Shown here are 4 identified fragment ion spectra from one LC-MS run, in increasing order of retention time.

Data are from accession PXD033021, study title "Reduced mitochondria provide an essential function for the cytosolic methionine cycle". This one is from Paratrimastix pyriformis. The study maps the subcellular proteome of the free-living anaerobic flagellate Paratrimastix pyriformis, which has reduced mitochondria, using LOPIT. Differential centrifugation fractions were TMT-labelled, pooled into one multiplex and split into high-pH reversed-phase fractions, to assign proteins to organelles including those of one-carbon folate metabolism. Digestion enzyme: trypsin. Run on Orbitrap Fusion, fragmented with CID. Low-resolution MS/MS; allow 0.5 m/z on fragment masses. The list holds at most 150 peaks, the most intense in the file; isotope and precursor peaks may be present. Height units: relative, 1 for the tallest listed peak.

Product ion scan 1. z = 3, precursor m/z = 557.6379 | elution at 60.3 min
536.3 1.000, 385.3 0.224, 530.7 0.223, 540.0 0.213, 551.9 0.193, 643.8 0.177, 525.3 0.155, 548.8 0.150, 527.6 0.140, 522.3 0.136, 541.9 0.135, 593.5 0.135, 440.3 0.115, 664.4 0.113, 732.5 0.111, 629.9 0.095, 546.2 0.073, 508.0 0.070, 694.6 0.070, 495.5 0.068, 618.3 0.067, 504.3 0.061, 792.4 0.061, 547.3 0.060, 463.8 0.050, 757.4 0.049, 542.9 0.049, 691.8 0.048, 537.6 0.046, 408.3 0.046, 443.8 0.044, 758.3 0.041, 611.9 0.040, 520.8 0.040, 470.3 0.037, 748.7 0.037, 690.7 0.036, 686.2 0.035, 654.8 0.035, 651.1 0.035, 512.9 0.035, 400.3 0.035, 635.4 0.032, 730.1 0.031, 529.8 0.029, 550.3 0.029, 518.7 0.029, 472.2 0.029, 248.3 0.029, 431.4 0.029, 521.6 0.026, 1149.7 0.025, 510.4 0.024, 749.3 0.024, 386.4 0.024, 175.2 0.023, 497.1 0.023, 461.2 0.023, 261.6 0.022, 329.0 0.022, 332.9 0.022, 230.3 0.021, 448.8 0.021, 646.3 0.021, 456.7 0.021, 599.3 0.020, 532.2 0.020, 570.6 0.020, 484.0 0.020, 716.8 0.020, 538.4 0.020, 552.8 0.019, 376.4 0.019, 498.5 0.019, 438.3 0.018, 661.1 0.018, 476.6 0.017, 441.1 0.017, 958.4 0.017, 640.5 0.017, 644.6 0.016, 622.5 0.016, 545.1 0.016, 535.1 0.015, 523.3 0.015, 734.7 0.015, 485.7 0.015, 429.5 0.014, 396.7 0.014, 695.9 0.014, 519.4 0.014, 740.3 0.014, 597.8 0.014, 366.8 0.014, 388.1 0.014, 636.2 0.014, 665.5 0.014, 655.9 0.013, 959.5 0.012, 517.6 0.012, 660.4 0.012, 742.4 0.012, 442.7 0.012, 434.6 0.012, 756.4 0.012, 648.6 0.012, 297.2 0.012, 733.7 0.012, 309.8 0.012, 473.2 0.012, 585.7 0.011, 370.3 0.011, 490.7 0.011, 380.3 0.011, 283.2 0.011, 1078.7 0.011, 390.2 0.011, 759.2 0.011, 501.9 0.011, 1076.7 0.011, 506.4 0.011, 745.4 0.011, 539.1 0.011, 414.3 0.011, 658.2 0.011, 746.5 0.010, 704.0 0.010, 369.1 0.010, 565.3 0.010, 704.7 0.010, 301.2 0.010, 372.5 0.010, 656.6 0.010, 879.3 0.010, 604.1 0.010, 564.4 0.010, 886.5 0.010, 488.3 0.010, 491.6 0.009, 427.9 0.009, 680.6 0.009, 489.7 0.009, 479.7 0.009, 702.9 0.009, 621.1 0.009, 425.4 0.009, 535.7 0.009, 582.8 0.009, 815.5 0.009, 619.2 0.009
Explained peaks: 175.2 -> y1; 385.3 -> y3; 522.3 -> y4; 593.5 -> y5; 664.4 -> y6; 332.9 -> y6 2+; 792.4 -> y7; 470.3 -> y8 2+; 527.6 -> y9 2+; 400.3 -> b2; 618.3 -> b4; 732.5 -> b5; 440.3 -> b6 2+; 540.0 -> b8 2+; 1149.7 -> b9; 643.8 -> b10 2+; 530.7 -> b8-H2O 2+; 551.9 -> precursor-H2O 3+; 386.4 -> y3 isotope; 523.3 -> y4 isotope; 619.2 -> b4 isotope; 665.5 -> y6 isotope; 733.7 -> b5 isotope
Interpretation: [+229.1629]-AVFANM[+15.9949]QAAHPIR
Posterior probability: 0.99
Other contenders: none in contention
Molecular formula: C71[13C]4H120N21[15N]O19S
Theoretical neutral mass: 1669.8925 Da
Intensity explained: 34%
Backbone bonds with an ion: 9 of 12
Source protein: Pyruvate:ferredoxin oxidoreductase (PAPYR_7937, A0ABQ8UEB4)
Neutral mass: 1669.892 Da

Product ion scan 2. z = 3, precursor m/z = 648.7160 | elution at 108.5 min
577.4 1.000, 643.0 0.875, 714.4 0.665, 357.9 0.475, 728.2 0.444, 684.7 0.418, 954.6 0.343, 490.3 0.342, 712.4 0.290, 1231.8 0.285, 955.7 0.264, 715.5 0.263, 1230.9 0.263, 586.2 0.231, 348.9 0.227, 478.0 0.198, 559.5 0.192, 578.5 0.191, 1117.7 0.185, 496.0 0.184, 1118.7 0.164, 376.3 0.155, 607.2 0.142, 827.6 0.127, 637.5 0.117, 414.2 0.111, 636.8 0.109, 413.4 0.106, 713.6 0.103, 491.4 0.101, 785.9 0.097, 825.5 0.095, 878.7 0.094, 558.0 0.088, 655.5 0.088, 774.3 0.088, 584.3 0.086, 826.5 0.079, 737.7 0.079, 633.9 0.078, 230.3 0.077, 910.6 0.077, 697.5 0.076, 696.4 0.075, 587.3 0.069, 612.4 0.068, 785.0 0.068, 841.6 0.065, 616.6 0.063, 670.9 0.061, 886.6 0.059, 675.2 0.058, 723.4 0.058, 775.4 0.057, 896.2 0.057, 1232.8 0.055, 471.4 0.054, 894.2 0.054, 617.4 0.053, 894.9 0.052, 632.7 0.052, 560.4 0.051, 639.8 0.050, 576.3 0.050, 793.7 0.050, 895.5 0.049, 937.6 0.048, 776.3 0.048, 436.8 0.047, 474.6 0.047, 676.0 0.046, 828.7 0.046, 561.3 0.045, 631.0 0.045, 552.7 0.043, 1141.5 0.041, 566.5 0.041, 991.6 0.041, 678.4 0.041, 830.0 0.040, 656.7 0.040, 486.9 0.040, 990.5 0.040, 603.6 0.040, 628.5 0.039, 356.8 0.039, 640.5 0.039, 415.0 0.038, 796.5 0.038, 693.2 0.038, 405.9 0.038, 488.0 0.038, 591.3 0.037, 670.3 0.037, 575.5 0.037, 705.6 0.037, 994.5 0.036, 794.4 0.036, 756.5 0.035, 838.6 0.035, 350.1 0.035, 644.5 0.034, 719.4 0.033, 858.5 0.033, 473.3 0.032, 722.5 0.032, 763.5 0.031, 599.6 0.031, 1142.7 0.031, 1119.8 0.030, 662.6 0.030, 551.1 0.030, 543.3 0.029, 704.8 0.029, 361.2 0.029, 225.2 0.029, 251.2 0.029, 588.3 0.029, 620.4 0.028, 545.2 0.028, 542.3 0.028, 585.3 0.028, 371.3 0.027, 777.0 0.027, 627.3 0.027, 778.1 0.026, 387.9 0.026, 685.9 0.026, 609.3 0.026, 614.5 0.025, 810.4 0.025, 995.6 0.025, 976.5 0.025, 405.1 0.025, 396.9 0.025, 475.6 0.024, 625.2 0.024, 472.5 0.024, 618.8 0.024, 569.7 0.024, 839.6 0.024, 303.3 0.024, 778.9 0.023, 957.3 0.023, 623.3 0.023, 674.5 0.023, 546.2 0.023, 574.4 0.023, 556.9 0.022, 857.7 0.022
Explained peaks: 376.3 -> y1; 490.3 -> y2; 577.4 -> y3; 714.4 -> y4; 357.9 -> y4 2+; 827.6 -> y5; 414.2 -> y5 2+; 496.0 -> y6 2+; 471.4 -> b2; 584.3 -> b3; 655.5 -> b4; 712.4 -> b5; 825.5 -> b6; 413.4 -> b6 2+; 954.6 -> b7; 478.0 -> b7 2+; 1117.7 -> b8; 559.5 -> b8 2+; 1230.9 -> b9; 684.7 -> b10 2+; 728.2 -> b11 2+; 637.5 -> b4-H2O; 643.0 -> precursor-H2O 3+; 491.4 -> y2 isotope; 578.5 -> y3 isotope; 585.3 -> b3 isotope; 656.7 -> b4 isotope; 713.6 -> b5 isotope; 715.5 -> y4 isotope; 828.7 -> y5 isotope; 955.7 -> b7 isotope; 1118.7 -> b8 isotope
Interpretation: [+229.1629]-QILAGLEYLHSNK[+229.1629]
Posterior probability: 0.99
Other contenders: none in contention
Molecular formula: C83[13C]8H148N20[15N]2O24
Theoretical neutral mass: 1943.1246 Da
Intensity explained: 58%
Backbone bonds with an ion: 11 of 12
Source protein: Mitogen-activated protein kinase kinase kinase 2 (PAPYR_4265, A0ABQ8UJZ0)
Neutral mass: 1943.126 Da

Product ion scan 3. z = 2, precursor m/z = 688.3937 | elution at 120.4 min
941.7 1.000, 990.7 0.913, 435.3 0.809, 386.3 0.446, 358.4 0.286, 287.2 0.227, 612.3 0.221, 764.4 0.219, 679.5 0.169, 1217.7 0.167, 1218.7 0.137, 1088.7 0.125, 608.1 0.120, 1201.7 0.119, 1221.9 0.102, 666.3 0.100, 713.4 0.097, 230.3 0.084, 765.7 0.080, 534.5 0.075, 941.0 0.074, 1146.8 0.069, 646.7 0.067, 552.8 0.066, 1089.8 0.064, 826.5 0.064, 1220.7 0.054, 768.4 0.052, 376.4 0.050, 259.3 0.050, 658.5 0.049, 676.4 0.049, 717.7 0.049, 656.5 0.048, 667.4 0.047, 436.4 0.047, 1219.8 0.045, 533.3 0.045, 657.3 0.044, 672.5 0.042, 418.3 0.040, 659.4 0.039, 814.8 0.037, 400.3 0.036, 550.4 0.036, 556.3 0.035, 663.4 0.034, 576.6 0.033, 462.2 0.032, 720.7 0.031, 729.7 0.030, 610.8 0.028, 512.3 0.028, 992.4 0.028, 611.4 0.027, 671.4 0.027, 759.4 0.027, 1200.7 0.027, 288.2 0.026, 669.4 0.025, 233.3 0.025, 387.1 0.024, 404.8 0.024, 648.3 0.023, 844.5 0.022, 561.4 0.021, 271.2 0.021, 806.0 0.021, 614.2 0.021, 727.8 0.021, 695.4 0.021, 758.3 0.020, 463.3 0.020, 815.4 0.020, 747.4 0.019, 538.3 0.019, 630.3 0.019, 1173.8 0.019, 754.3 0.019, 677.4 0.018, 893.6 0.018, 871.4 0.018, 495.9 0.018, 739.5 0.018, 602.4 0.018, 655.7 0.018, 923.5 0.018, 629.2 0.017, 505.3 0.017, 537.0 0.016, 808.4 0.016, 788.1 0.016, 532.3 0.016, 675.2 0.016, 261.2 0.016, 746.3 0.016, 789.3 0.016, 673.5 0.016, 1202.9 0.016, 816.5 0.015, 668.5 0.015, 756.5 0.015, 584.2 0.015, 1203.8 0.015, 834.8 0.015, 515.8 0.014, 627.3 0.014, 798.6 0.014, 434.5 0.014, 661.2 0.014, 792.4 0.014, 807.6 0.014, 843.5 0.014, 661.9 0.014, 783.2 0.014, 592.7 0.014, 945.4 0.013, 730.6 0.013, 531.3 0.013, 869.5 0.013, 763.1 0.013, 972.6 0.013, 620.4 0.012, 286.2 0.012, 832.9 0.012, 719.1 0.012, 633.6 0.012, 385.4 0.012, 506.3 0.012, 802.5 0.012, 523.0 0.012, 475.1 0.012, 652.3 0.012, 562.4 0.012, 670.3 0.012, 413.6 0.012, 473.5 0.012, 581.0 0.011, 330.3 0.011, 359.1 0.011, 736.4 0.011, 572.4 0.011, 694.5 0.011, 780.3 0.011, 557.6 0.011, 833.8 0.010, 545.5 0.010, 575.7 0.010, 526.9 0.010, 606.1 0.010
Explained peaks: 288.2 -> y2; 435.3 -> y3; 550.4 -> y4; 663.4 -> y5; 764.4 -> y6; 990.7 -> y8; 287.2 -> b1; 386.3 -> b2; 612.3 -> b4; 713.4 -> b5; 826.5 -> b6; 941.7 -> b7; 1088.7 -> b8; 1201.7 -> b9; 271.2 -> y2-NH3; 418.3 -> y3-NH3; 533.3 -> y4-NH3; 695.4 -> b5-H2O; 259.3 -> a1; 358.4 -> a2; 679.5 -> precursor-H2O 2+; 436.4 -> y3 isotope; 1202.9 -> b9 isotope
Interpretation: [+229.1629]-GVPETLDFLR
Posterior probability: 0.99
Other contenders: none in contention
Molecular formula: C60[13C]4H103N14[15N]O18
Theoretical neutral mass: 1374.7710 Da
Intensity explained: 59%
Backbone bonds with an ion: 8 of 9
Source protein: Phospholipid-transporting ATPase (PAPYR_2665, A0ABQ8URX3)
Neutral mass: 1374.773 Da

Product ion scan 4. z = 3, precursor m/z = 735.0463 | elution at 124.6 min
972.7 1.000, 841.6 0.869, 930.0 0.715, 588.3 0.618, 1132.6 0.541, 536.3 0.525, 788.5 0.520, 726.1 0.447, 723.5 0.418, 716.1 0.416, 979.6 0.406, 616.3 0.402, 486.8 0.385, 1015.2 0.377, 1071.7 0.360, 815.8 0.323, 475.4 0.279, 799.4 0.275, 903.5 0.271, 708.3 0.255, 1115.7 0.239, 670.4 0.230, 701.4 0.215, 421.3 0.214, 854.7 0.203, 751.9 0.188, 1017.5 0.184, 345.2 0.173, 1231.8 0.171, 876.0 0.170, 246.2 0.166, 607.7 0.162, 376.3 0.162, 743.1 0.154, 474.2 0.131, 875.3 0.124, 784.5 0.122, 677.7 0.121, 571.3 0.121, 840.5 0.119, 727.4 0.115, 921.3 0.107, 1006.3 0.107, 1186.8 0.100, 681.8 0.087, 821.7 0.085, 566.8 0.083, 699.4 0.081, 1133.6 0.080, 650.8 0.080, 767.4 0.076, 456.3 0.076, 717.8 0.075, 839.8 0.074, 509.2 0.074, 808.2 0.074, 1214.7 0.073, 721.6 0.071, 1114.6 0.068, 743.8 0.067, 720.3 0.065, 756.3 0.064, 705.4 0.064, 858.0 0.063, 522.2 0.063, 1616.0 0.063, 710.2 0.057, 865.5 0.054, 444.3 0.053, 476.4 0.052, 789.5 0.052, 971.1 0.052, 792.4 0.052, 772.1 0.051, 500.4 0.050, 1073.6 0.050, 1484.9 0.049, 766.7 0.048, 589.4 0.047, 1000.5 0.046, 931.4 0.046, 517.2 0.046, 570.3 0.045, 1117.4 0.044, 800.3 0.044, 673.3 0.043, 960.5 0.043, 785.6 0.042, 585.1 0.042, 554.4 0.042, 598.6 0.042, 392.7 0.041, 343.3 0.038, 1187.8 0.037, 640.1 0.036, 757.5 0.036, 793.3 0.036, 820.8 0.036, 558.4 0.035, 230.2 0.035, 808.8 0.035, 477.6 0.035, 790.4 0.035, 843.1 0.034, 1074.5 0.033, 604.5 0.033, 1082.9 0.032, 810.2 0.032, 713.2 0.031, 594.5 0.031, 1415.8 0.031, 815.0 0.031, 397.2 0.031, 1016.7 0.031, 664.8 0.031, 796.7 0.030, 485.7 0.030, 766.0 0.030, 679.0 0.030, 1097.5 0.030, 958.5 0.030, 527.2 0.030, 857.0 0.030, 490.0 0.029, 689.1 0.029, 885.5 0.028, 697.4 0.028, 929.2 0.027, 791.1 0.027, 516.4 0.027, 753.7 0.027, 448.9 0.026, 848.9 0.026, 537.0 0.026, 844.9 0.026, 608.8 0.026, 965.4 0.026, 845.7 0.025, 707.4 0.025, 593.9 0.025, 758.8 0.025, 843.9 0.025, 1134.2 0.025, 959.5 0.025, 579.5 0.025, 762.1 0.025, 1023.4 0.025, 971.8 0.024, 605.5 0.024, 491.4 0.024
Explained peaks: 246.2 -> y2; 345.2 -> y3; 474.2 -> y4; 588.3 -> y5; 701.4 -> y6; 788.5 -> y7; 903.5 -> y8; 1017.5 -> y9; 1132.6 -> y10; 566.8 -> y10 2+; 1231.8 -> y11; 616.3 -> y11 2+; 681.8 -> y12 2+; 343.3 -> b1; 670.4 -> b4; 727.4 -> b5; 784.5 -> b6; 841.6 -> b7; 421.3 -> b7 2+; 972.7 -> b8; 486.8 -> b8 2+; 1071.7 -> b9; 536.3 -> b9 2+; 1186.8 -> b10; 1415.8 -> b12; 708.3 -> b12 2+; 751.9 -> b13 2+; 1616.0 -> b14; 930.0 -> b16 2+; 979.6 -> b17 2+; 1015.2 -> b18 2+; 885.5 -> y8-H2O; 743.1 -> b13-H2O 2+; 799.4 -> b14-H2O 2+; 921.3 -> b16-H2O 2+; 1006.3 -> b18-H2O 2+; 571.3 -> b3 or y5-NH3; 699.4 -> b12-H2O 2+ or a5; 589.4 -> y5 isotope; 785.6 -> b6 isotope; 789.5 -> y7 isotope; 1133.6 -> y10 isotope; 1187.8 -> b10 isotope
Interpretation: [+229.1629]-ILDVGGGMVDNDSINEVAR
Posterior probability: 0.99
Other contenders: none in contention
Molecular formula: C89[13C]4H156N25[15N]O33S
Theoretical neutral mass: 2202.1153 Da
Intensity explained: 60%
Backbone bonds with an ion: 16 of 18
Source protein: ornithine decarboxylase (PAPYR_4809, A0ABQ8UNI4)
Neutral mass: 2202.117 Da